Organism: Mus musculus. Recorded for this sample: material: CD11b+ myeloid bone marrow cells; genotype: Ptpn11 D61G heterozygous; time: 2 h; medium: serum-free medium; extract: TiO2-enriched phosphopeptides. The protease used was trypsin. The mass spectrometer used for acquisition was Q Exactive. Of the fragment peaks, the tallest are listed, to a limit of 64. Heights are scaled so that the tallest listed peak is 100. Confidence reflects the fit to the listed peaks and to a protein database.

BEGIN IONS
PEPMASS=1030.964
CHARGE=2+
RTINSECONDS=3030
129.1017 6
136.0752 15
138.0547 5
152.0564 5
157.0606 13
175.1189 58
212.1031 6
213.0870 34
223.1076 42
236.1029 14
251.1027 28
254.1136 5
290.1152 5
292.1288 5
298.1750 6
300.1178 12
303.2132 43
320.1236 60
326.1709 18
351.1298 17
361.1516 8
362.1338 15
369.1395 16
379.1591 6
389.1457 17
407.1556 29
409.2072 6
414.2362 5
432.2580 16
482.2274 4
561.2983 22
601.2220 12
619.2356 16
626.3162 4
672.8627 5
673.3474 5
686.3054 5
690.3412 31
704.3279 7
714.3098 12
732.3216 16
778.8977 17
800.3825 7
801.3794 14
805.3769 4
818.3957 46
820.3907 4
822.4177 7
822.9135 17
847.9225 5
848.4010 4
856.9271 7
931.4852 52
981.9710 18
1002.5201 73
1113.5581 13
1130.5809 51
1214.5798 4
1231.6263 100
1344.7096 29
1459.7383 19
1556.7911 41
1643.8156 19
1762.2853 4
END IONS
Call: SYS(+79.97)SPDITQALQEEEKR
Certainty: fairly confident
Elemental formula: C83H134N23O36P
Calculated monoisotopic mass: 2059.9099 Da
Explained intensity: 80%
Bonds covered: 15 of 16
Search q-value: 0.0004
Measured neutral mass: 2059.913 Da
Order not fixed by the main ion series: S1-Y2
Fragment matches:
136.0752  imm. Y
175.1189  y1
213.0870  internal PD
223.1076  a2
251.1027  b2
300.1178  internal SPD
303.2132  y2
320.1236  b3-H3PO4
326.1709  internal PDI
407.1556  b4-H3PO4
414.2362  internal ITQA
432.2580  y3
561.2983  y4
619.2356  b6-H3PO4
626.3162  internal PDITQA
672.8627  y11++
690.3412  y5
732.3216  b7-H3PO4
778.8977  y13++
800.3825  y6-H2O
801.3794  y6-NH3
818.3957  y6
822.4177  y14++
856.9271  y15-H3PO4++
931.4852  y7
981.9710  p-H3PO4++
1002.5201  y8
1113.5581  y9-NH3
1130.5809  y9
1231.6263  y10
1344.7096  y11
1459.7383  y12
1556.7911  y13
1643.8156  y14